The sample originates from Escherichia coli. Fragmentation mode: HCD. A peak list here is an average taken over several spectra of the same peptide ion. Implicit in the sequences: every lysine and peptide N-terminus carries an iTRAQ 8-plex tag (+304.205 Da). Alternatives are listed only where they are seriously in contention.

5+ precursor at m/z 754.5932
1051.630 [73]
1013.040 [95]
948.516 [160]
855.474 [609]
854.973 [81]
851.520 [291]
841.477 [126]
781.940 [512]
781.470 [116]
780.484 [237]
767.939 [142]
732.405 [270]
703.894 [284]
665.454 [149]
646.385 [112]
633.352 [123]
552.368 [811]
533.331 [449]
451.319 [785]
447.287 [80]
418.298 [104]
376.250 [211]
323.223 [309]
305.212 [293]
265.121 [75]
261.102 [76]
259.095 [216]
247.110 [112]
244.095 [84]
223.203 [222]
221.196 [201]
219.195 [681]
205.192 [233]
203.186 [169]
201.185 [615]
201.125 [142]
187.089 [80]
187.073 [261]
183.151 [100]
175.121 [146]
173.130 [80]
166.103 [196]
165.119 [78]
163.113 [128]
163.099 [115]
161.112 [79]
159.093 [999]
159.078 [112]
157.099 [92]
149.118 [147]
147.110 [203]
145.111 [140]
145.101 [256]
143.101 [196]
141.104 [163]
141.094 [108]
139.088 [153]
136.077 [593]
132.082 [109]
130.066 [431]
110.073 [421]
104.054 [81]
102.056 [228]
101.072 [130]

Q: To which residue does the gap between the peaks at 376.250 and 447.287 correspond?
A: A difference of 71.037 is observed; it matches alanine (A), residue mass 71.037.

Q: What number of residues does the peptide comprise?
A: A total of 27 residues.

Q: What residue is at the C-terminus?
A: The residue is lysine (K).

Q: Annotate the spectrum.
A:
  451.319 y1
  552.368 y2
  665.454 y3
  780.484 y4
  851.520 y5
  1051.630 y7
  376.250 b1
  447.287 b2
  633.352 b4
  533.331 b5²⁺
  646.385 b7²⁺
  703.894 b8²⁺
  732.405 b9²⁺
  781.940 b10²⁺
  855.474 b11²⁺
  948.516 b12²⁺
  1013.040 b13²⁺
  157.099 internal-GV
  159.078 internal-SA
  173.130 internal-TV-CO
  187.073 internal-GE
  201.125 internal-TV
  244.095 internal-GEG
  247.110 internal-YT-H2O
  265.121 internal-YT
  102.056 immonium E
  136.077 immonium Y
  159.093 immonium W
  305.212 whole tag

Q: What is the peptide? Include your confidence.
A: AAGEKPEN(deam)GVFWESAGEGEYTVADITK 0.99

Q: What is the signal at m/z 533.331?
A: Ion: b5²⁺. m/z: 533.331. Corresponds to the first 5 residues (AAGEK), charge 2+.